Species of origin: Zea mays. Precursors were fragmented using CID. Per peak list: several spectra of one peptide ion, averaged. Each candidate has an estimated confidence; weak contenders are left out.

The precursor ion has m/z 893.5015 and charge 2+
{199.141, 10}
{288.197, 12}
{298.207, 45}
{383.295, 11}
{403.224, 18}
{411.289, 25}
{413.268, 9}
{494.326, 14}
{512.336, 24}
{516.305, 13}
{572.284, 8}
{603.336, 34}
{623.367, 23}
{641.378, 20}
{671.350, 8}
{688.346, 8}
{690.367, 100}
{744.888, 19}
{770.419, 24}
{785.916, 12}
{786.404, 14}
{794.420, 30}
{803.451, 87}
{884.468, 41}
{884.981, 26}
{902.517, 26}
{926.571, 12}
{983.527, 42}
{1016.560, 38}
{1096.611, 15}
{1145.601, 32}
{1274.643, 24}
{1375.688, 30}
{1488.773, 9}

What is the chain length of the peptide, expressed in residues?
It has 16 residues.

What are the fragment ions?
288.197: y2 +LR, 403.224: y3 +D, 516.305: y4 +L, 603.336: y5 +S, 690.367: y6 +S, 803.451: y7 +I, 902.517: y8 +V, 1016.560: y9 +N, 1145.601: y10 +E, 1274.643: y11 +E, 1375.688: y12 +T, 688.346: y12++, 1488.773: y13 +L, 744.888: y13++, 794.420: y14++ +V, 199.141: b2 +VV, 298.207: b3 +V, 411.289: b4 +L, 512.336: b5 +T, 641.378: b6 +E, 770.419: b7 +E, 884.468: b8 +N, 983.527: b9 +V, 1096.611: b10 +I, 785.916: y14-NH3++, 494.326: b5-H2O, 623.367: b6-H2O, 383.295: a4, 884.981: precursor-NH3++, 413.268: internal VVLT

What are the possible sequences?
#1 VVVLTEENVISSLDLR: 99%

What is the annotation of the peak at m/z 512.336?
m/z 512.336 = b5; the first 5 residues (VVVLT), charge 1+.